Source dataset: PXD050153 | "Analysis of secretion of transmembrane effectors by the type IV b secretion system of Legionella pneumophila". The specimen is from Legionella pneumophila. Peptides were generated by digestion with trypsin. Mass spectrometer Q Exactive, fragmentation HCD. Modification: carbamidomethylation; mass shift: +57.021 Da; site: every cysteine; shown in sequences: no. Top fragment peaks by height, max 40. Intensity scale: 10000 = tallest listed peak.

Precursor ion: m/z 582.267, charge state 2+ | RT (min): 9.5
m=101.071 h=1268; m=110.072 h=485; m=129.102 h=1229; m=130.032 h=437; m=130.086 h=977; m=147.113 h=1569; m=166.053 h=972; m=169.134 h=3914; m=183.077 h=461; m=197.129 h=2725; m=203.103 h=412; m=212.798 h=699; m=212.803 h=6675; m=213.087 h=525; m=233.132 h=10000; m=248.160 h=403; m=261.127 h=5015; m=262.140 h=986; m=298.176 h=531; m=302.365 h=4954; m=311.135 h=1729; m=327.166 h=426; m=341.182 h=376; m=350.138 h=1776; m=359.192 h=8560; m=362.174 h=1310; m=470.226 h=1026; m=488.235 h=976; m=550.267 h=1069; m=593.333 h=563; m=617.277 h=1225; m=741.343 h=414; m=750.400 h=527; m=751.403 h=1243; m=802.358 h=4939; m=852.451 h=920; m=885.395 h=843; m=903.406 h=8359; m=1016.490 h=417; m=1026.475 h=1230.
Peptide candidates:
#1 M(ox)LTGQEEPDK (very strong)
Mods: oxidation on M1
Elemental formula: C47H78N12O20S
Calculated mass: 1162.5176 Da
Matched intensity: 66%
Cleavages seen: 8 of 9
From protein: Energy-dependent translational throttle protein EttA (ettA, A0A378K2R6)
Protein's organism: Legionella pneumophila
Measured neutral mass: 1162.519 Da
Annotation:
y1 147.113
y2 262.140
y3 359.192
y4 488.235
y5 617.277
y7 802.358
y8 903.406
y9 1016.490
b2 261.127
b3 362.174
y1-H2O 129.102
y1-NH3 130.086
y3-H2O 341.182
y4-H2O 470.226
y8-H2O 885.395
b2-CH4SO 197.129
b3-CH4SO 298.176
b7-CH4SO 741.343
a2 233.132
prec-CH4SO 2+ 550.267
internal PD 213.087
imm(Q) 101.071